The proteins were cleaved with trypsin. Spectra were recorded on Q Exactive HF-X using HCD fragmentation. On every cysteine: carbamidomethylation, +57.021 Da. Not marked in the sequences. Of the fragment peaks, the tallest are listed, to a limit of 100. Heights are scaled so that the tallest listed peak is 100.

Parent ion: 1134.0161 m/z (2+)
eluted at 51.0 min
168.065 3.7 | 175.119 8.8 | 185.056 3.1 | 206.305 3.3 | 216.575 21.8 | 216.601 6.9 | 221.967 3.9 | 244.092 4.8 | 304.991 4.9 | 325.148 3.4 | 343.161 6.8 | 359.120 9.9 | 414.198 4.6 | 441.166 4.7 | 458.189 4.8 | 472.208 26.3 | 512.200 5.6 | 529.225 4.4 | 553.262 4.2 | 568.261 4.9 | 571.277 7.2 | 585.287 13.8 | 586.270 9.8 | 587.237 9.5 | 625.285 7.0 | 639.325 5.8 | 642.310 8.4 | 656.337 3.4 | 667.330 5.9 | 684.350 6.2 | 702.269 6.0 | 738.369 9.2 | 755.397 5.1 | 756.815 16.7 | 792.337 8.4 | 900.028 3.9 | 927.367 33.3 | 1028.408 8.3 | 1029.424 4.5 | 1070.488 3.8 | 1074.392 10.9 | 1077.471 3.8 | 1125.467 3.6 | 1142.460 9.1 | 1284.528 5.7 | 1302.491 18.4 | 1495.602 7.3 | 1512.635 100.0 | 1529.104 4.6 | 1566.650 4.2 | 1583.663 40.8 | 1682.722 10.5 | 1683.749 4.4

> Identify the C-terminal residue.
That is arginine (R).

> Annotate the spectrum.
y1+	175.119
internal-NE	244.092
internal-LDN	343.161
internal-DNE	359.120
internal-NEVA	414.198
internal-DNEV	458.189
y3+	472.208
b5-NH3+	568.261
b5+	585.287
y4+	587.237
b6-NH3+	667.330
b6+	684.350
y5+	702.269
b7-NH3+	738.369
b7+	755.397
y12++	756.815
y13++	792.337
y7+	927.367
y8+	1028.408
y18++	1077.471
y9+	1142.460
y10+	1302.491
y12-NH3+	1495.602
y12+	1512.635
y13-NH3+	1566.650
y13+	1583.663
y14+	1682.722

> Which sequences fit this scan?
ILDNEVAPICNTPQDDCHR
Est. probability: 0.99
Alternative assignments: nothing close

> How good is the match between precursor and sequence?
Theoretical m/z = 1134.0126, thus error = +3.1 ppm.

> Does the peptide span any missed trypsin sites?
Zero missed sites.

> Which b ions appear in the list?
b5, b6 and b7.

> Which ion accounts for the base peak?
m/z 1512.635 is assigned as y12+, that is, the last 12 residues (PICNTPQDDCHR), charge 1+.